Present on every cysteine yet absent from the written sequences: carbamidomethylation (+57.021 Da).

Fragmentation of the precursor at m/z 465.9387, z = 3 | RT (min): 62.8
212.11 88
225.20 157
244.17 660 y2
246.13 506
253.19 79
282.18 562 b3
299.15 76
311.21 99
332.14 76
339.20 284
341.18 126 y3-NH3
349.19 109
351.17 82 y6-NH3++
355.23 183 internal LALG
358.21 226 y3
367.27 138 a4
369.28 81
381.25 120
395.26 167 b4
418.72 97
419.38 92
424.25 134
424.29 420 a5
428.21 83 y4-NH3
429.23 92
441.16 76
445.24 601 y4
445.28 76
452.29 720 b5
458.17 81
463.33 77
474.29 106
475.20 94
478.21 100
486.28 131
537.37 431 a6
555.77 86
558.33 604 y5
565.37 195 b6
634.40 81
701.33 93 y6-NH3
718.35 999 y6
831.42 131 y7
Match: PLALGLLCISNPK
Confidence: almost certain, 99%
Modified residues: only the fixed ones
Theoretical neutral mass: 1394.7956 Da
Explained intensity: 68%
Backbone bonds with an ion: 9 of 12
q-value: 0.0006

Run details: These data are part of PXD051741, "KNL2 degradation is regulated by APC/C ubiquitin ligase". Species of origin: Arabidopsis thaliana. The protease used was trypsin. Instrument = maXis.